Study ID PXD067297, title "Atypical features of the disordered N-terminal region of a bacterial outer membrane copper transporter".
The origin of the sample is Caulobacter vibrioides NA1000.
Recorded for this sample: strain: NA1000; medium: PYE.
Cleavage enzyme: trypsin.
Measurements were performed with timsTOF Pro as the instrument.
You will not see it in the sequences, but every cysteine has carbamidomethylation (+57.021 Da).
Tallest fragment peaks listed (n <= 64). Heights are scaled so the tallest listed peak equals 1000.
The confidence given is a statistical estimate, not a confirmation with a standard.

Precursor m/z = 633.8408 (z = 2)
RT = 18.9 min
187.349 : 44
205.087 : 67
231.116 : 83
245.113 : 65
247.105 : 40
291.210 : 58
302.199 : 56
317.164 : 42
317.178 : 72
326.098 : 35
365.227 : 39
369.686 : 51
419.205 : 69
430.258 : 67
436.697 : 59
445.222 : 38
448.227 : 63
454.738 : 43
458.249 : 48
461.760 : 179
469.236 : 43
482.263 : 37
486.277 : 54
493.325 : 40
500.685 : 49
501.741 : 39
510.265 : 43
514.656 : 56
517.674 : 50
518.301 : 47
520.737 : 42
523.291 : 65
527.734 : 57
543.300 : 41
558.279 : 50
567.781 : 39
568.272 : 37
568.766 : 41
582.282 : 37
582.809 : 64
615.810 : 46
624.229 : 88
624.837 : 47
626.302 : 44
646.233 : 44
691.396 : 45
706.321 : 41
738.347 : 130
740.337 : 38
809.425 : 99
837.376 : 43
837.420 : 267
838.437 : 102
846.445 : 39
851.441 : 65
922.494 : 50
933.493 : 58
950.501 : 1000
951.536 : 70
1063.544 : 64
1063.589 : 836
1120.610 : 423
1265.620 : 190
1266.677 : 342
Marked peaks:
317.178 → y3
430.258 → y4
365.227 → b3
738.347 → b8
369.686 → b8(2+)
837.420 → b9
419.205 → b9(2+)
950.501 → b10
1063.589 → b11
1120.610 → b12
933.493 → b10-17
523.291 → b11-18(2+)
809.425 → a9
624.837 → precursor-18(2+)
1266.677 → precursor
Hits:
1) KHVGGSGDVIIGQ | very strong, 99%
Theoretical neutral mass: 1265.6728 Da
Intensity explained: 56%
Protein match: Putative auto-transporter adhesin head GIN domain-containing protein (CCNA_01303, A0A0H3C707)
Residues: 267-279
Stretches of unproven order: K1-V3, G4-D8